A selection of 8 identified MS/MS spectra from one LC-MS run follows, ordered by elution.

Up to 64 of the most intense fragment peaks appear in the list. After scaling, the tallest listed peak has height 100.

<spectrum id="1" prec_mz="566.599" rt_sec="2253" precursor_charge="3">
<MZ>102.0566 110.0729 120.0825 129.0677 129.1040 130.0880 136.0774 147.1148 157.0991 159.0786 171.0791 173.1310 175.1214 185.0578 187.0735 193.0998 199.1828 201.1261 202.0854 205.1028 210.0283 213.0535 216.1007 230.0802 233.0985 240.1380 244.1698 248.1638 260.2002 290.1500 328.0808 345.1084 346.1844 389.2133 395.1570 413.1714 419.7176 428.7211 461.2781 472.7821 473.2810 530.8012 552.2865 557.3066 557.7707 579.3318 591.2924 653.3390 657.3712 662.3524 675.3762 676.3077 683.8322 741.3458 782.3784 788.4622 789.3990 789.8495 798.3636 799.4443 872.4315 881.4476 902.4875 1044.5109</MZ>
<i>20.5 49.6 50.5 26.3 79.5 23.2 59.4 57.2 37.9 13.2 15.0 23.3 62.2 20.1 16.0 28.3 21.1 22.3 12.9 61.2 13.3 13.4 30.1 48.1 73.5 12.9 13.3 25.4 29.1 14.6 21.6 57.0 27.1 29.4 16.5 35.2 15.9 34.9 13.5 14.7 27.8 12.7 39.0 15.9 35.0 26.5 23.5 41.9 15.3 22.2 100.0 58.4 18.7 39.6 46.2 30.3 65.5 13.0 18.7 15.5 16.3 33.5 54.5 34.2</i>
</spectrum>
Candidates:
- TNDGQHYVETYVDR picked at isotope +1 [firm, 99%]
Elemental formula: C72H105N21O27; Explained intensity: 27%
Marked peaks: 175.1214 -> y1 +R | 290.1500 -> y2 +D | 552.2865 -> y4 +YV | 653.3390 -> y5 +T | 782.3784 -> y6 +E | 881.4476 -> y7 +V | 1044.5109 -> y8 +Y | 591.2924 -> y9++ +H | 683.8322 -> y11++ +GQ | 741.3458 -> y12++ +D | 798.3636 -> y13++ +N | 216.1007 -> b2 +TN | 789.8495 -> y13-NH3++ | 102.0566 -> immonium E | 110.0729 -> immonium H | 136.0774 -> immonium Y

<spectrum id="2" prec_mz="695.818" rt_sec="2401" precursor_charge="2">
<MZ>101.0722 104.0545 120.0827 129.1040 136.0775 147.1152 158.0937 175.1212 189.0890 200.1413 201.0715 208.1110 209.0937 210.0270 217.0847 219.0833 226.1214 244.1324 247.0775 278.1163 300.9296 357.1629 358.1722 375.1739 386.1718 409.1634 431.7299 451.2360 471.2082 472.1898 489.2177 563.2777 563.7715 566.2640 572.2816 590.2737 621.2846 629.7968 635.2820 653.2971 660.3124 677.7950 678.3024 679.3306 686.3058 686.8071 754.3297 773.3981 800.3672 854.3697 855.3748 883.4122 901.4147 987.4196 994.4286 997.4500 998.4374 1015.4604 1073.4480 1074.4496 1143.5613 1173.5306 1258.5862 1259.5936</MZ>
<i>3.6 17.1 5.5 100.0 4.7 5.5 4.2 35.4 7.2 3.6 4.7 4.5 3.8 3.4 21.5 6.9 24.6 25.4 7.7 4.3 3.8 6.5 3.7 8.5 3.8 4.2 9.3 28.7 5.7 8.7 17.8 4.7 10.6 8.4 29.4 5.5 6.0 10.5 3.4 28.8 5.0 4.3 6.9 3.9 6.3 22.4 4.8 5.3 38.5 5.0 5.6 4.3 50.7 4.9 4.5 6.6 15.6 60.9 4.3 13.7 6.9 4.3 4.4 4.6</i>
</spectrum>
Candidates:
- MDKNTFSDFER picked at isotope +1 [firm, 99%]
Elemental formula: C59H88N16O21S; Explained intensity: 64%
Marked peaks: 175.1212 -> y1 +R | 451.2360 -> y3 +FE | 566.2640 -> y4 +D | 653.2971 -> y5 +S | 800.3672 -> y6 +F | 901.4147 -> y7 +T | 1015.4604 -> y8 +N | 1143.5613 -> y9 +K | 572.2816 -> y9++ | 1258.5862 -> y10 +D | 629.7968 -> y10++ | 247.0775 -> b2 +MD | 375.1739 -> b3 +K | 489.2177 -> b4 +N | 590.2737 -> b5 +T | 158.0937 -> y1-NH3 | 635.2820 -> y5-H2O | 883.4122 -> y7-H2O | 997.4500 -> y8-H2O | 998.4374 -> y8-NH3 | 563.2777 -> y9-H2O++ | 563.7715 -> y9-NH3++ | 621.2846 -> y10-NH3++ | 357.1629 -> b3-H2O | 471.2082 -> b4-H2O | 472.1898 -> b4-NH3 | 219.0833 -> a2 | 686.3058 -> parent-H2O++ | 686.8071 -> parent-NH3++ | 244.1324 -> internal-DK | 104.0545 -> immonium M | 120.0827 -> immonium F | 1259.5936 -> y10 isotope

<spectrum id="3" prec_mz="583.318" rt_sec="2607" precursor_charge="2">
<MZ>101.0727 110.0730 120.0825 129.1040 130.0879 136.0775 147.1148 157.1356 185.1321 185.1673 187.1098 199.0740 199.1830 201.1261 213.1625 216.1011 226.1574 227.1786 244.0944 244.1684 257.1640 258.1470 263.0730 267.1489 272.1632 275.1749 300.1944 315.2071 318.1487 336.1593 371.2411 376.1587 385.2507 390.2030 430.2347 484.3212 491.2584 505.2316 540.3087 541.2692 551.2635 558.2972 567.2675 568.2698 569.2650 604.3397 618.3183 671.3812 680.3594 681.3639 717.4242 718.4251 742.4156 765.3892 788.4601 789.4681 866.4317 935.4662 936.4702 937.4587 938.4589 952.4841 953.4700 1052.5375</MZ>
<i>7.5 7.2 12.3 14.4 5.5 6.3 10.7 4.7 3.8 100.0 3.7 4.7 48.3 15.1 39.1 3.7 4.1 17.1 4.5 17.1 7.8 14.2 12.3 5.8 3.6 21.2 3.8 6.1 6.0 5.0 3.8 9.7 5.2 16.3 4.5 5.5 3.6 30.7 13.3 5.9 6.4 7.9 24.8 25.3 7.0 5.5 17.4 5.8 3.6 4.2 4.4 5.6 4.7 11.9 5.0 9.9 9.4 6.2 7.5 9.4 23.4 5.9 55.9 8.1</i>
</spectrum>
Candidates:
- IVSTFLN[Deamidated]DQK [firm, 99%]
Elemental formula: C52H84N12O18; Explained intensity: 53%
Marked peaks: 147.1148 -> y1 +K | 275.1749 -> y2 +Q | 390.2030 -> y3 +D | 505.2316 -> y4 +N[Deamidated] | 618.3183 -> y5 +L | 765.3892 -> y6 +F | 866.4317 -> y7 +T | 953.4700 -> y8 +S | 1052.5375 -> y9 +V | 213.1625 -> b2 +IV | 300.1944 -> b3 +S | 129.1040 -> y1-H2O | 130.0879 -> y1-NH3 | 257.1640 -> y2-H2O | 258.1470 -> y2-NH3 | 935.4662 -> y8-H2O | 185.1673 -> a2 | 187.1098 -> internal-VS | 216.1011 -> internal-DQ-CO | 244.0944 -> internal-DQ | 318.1487 -> internal-STF-H2O | 336.1593 -> internal-STF | 101.0727 -> immonium Q | 120.0825 -> immonium F

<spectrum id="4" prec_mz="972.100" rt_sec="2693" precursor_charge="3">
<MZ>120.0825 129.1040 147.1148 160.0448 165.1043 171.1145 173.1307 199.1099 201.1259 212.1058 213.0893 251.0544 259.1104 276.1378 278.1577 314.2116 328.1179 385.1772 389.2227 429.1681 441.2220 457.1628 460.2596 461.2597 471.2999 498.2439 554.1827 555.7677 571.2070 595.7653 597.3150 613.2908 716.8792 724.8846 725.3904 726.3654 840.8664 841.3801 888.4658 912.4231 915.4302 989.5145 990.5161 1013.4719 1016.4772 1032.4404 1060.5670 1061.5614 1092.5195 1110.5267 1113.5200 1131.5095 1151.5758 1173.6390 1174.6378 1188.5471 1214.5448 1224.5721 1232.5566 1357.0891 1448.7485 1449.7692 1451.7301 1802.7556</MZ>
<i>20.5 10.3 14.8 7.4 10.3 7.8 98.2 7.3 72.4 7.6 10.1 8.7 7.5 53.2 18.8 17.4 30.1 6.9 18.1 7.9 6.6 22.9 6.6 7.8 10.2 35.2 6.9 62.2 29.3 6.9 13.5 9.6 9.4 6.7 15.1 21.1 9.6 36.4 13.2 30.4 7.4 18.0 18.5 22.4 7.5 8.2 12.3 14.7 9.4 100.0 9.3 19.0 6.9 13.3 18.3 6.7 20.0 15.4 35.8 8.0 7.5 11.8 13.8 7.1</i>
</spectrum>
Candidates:
- TVLADYHDTDTPDDENPTADEVGYMK picked at isotope +2 [firm, 99%]
Elemental formula: C123H182N30O50S; Explained intensity: 67%
Marked peaks: 147.1148 -> y1 +K | 278.1577 -> y2 +M | 441.2220 -> y3 +Y | 498.2439 -> y4 +G | 597.3150 -> y5 +V | 841.3801 -> y7 +DE | 912.4231 -> y8 +A | 1013.4719 -> y9 +T | 1110.5267 -> y10 +P | 555.7677 -> y10++ | 1224.5721 -> y11 +N | 840.8664 -> y15++ | 201.1259 -> b2 +TV | 314.2116 -> b3 +L | 915.4302 -> b8 | 1016.4772 -> b9 +T | 1131.5095 -> b10 +D | 1232.5566 -> b11 +T | 1802.7556 -> b16 | 129.1040 -> y1-H2O | 1092.5195 -> y10-H2O | 1214.5448 -> b11-H2O | 173.1307 -> a2 | 171.1145 -> internal-TP-CO | 199.1099 -> internal-TP | 212.1058 -> internal-NP | 213.0893 -> internal-PD | 328.1179 -> internal-PDD | 385.1772 -> internal-PTAD | 429.1681 -> internal-DTPD | 457.1628 -> internal-PDDE | 571.2070 -> internal-PDDEN | 613.2908 -> internal-PTADEV

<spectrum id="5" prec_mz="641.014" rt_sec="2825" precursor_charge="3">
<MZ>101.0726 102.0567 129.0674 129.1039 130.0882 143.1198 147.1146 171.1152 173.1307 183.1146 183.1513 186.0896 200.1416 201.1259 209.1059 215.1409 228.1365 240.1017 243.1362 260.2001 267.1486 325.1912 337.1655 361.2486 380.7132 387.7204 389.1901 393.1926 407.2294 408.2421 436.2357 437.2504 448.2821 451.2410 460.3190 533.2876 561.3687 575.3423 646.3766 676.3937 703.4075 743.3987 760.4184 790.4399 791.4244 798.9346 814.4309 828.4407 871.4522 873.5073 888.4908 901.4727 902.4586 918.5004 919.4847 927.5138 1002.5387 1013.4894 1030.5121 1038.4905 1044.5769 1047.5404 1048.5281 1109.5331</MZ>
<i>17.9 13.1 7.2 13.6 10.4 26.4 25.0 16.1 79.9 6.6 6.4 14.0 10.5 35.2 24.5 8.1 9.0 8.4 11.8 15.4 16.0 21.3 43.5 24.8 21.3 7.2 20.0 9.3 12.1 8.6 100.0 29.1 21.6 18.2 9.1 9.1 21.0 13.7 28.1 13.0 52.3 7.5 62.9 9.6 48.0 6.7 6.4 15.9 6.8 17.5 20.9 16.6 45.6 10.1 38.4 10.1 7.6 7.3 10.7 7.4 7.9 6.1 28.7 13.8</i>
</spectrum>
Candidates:
- AHQVPLNLEQN[Deamidated]DLSTLK [firm, 98%]
Elemental formula: C83H137N23O29; Explained intensity: 71%
Marked peaks: 147.1146 -> y1 +K | 260.2001 -> y2 +L | 361.2486 -> y3 +T | 448.2821 -> y4 +S | 561.3687 -> y5 +L | 676.3937 -> y6 +D | 791.4244 -> y7 +N[Deamidated] | 919.4847 -> y8 +Q | 1048.5281 -> y9 +E | 743.3987 -> y13++ | 209.1059 -> b2 +AH | 337.1655 -> b3 +Q | 436.2357 -> b4 +V | 533.2876 -> b5 +P | 267.1486 -> b5++ | 646.3766 -> b6 +L | 760.4184 -> b7 +N | 380.7132 -> b7++ | 873.5073 -> b8 +L | 129.1039 -> y1-H2O | 130.0882 -> y1-NH3 | 901.4727 -> y8-H2O | 902.4586 -> y8-NH3 | 451.2410 -> y8-H2O++ | 1030.5121 -> y9-H2O | 408.2421 -> a4 | 173.1307 -> internal-LS-CO | 183.1146 -> internal-LS-H2O | 200.1416 -> internal-QV-CO | 201.1259 -> internal-LS | 215.1409 -> internal-TL | 228.1365 -> internal-QV | 243.1362 -> internal-LE | 325.1912 -> internal-QVP | 101.0726 -> immonium Q | 102.0567 -> immonium E

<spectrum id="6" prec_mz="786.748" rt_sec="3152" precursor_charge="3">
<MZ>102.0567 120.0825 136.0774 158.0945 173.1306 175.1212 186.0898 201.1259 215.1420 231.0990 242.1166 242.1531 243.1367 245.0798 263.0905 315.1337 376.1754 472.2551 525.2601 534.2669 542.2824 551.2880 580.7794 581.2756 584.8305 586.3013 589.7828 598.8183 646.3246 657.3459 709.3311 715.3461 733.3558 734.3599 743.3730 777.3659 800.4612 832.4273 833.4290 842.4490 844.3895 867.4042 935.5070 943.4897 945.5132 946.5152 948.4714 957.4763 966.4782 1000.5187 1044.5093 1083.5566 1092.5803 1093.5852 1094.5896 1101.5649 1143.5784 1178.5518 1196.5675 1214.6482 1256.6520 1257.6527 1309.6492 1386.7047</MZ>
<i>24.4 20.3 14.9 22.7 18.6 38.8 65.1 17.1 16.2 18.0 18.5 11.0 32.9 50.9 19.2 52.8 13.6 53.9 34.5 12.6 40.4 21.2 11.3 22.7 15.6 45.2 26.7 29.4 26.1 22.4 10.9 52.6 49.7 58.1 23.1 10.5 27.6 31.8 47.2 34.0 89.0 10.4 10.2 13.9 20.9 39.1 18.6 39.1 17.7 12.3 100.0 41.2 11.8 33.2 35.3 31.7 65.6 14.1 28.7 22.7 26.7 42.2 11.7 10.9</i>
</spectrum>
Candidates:
- GRAEISEVTGTIVSIEENPAER picked at isotope +1 [firm, 99%]
Elemental formula: C98H165N29O38; Explained intensity: 50%
Marked peaks: 175.1212 -> y1 +R | 472.2551 -> y4 +PAE | 586.3013 -> y5 +N | 715.3461 -> y6 +E | 844.3895 -> y7 +E | 957.4763 -> y8 +I | 1044.5093 -> y9 +S | 1143.5784 -> y10 +V | 1256.6520 -> y11 +I | 743.3730 -> b7 | 842.4490 -> b8 +V | 943.4897 -> b9 +T | 1000.5187 -> b10 +G | 1101.5649 -> b11 +T | 551.2880 -> b11++ | 1214.6482 -> b12 +I | 158.0945 -> y1-NH3 | 1083.5566 -> b11-H2O | 542.2824 -> b11-H2O++ | 598.8183 -> b12-H2O++ | 173.1306 -> internal-IS-CO | 201.1259 -> internal-IS | 215.1420 -> internal-TI | 243.1367 -> internal-EI | 102.0567 -> immonium E | 1257.6527 -> y11 isotope

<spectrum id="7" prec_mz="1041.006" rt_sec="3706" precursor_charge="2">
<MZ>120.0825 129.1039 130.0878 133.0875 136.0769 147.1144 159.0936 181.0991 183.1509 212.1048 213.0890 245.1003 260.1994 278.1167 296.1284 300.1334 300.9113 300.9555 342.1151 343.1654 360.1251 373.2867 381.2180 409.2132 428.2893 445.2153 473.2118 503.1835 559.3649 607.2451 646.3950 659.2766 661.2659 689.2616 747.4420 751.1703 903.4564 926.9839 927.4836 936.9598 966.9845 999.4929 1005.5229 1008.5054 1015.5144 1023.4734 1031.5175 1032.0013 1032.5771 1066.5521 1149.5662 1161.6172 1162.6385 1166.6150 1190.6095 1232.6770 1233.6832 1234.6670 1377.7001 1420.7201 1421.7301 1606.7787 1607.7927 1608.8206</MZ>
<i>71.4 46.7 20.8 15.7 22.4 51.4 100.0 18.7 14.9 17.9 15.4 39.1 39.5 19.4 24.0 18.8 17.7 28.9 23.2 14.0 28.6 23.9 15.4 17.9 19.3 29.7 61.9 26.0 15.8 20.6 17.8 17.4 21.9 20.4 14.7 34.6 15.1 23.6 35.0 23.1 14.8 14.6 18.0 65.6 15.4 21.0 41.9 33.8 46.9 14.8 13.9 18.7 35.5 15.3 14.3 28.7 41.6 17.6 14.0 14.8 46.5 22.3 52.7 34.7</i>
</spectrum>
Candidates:
- M[Oxidation]PDIGEGMAEGDITSWLIK picked at isotope +2 [good, 95%]
Elemental formula: C90H143N21O31S2; Explained intensity: 49%
Marked peaks: 147.1144 -> y1 +K | 260.1994 -> y2 +I | 373.2867 -> y3 +L | 559.3649 -> y4 +W | 646.3950 -> y5 +S | 747.4420 -> y6 +T | 1032.5771 -> y9 +GDI | 1161.6172 -> y10 +E | 1232.6770 -> y11 +A | 1420.7201 -> y13 +GM | 1606.7787 -> y15 +GE | 245.1003 -> b2 +M[Oxidation]P | 360.1251 -> b3 +D | 473.2118 -> b4 +I | 659.2766 -> b6 +GE | 129.1039 -> y1-H2O | 130.0878 -> y1-NH3 | 181.0991 -> b2-CH4SO | 296.1284 -> b3-CH4SO | 342.1151 -> b3-H2O | 409.2132 -> b4-CH4SO | 445.2153 -> a4 | 159.0936 -> immonium W | 1233.6832 -> y11 isotope | 1421.7301 -> y13 isotope | 1607.7927 -> y15 isotope

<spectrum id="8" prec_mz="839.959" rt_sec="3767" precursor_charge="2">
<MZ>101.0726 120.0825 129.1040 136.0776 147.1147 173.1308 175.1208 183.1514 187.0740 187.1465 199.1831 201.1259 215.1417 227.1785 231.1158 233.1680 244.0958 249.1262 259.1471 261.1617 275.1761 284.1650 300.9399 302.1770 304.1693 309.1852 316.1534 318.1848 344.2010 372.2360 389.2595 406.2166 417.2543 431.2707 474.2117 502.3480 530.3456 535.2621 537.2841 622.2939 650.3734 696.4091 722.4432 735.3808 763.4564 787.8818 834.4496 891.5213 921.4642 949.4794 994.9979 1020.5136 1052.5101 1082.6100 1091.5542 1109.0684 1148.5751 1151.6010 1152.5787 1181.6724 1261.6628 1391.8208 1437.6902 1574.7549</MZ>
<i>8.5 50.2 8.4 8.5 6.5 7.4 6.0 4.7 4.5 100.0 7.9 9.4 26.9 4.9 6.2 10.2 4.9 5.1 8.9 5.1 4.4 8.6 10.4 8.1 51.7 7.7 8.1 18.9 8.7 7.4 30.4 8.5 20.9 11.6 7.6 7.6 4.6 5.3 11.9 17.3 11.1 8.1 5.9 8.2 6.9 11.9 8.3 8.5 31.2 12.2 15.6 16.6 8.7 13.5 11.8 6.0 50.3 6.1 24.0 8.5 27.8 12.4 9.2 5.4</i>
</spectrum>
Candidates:
- VGFILGAADVISEMQK picked at isotope +1 [firm, 99%]
Elemental formula: C75H124N18O23S; Explained intensity: 44%
Marked peaks: 147.1147 -> y1 +K | 275.1761 -> y2 +Q | 406.2166 -> y3 +M | 535.2621 -> y4 +E | 622.2939 -> y5 +S | 735.3808 -> y6 +I | 834.4496 -> y7 +V | 949.4794 -> y8 +D | 1020.5136 -> y9 +A | 1091.5542 -> y10 +A | 1148.5751 -> y11 +G | 1261.6628 -> y12 +L | 304.1693 -> b3 +VGF | 417.2543 -> b4 +I | 530.3456 -> b5 +L | 129.1040 -> a2 | 389.2595 -> a4 | 502.3480 -> a5 | 318.1848 -> internal-GFI | 431.2707 -> internal-GFIL | 101.0726 -> immonium Q | 120.0825 -> immonium F

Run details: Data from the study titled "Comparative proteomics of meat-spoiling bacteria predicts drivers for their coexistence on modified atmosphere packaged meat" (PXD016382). Conditions of this sample: material: bacterial cells; medium: meat simulation medium; time: exponential growth phase. The digestion used trypsin. Tandem mass spectra were obtained on Q Exactive HF-X by means of HCD fragmentation.